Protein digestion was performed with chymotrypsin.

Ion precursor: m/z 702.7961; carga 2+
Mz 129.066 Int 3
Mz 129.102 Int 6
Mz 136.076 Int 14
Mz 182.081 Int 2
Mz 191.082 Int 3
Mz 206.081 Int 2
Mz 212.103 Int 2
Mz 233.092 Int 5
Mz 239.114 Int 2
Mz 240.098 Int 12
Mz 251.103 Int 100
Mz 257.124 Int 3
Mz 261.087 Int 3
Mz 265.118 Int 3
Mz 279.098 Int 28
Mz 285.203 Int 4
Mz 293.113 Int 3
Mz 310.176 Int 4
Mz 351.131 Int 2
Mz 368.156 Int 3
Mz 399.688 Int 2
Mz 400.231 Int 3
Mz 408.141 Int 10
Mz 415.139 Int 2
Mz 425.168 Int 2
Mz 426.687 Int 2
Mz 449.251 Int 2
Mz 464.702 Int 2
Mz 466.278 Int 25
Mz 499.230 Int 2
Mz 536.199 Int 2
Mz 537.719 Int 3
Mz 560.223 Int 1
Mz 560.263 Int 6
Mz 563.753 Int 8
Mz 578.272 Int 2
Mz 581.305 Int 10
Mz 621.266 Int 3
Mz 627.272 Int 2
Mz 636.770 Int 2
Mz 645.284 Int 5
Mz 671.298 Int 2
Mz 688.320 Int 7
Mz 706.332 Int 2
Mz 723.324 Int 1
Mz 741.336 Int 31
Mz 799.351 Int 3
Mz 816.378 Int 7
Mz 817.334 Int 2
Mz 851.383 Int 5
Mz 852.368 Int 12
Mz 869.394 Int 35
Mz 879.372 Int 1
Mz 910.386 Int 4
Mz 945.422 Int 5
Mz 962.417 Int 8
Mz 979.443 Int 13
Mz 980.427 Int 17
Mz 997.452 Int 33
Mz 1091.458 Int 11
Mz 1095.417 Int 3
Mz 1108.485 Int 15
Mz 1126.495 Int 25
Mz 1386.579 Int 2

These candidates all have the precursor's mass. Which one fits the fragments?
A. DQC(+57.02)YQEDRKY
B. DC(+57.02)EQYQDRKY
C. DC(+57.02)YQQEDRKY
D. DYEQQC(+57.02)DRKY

D, sequence DYEQQC(+57.02)DRKY. Looking at matched b and y ions, we get 6 for A, 6 for B, 6 for C and 15 for D.

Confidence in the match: 0.99
Annotated peaks:
136.076 imm. Y
182.081 y1
251.103 a2
257.124 int. QQ
261.087 b2-H2O
265.118 int. YE-CO
279.098 b2
285.203 int. RK
293.113 int. YE
310.176 y2
400.231 int. DRK
408.141 b3
426.687 y6-NH3^2+
449.251 y3-NH3
466.278 y3
499.230 y7^2+
536.199 b4
560.223 int. QC(+57.02)DR
560.263 int. C(+57.02)DRK
563.753 y8^2+
581.305 y4
636.770 y9-NH3^2+
645.284 y9^2+
723.324 y5-H2O
741.336 y5
851.383 y6-H2O
852.368 y6-NH3
869.394 y6
979.443 y7-H2O
980.427 y7-NH3
997.452 y7
1095.417 b8
1108.485 y8-H2O
1126.495 y8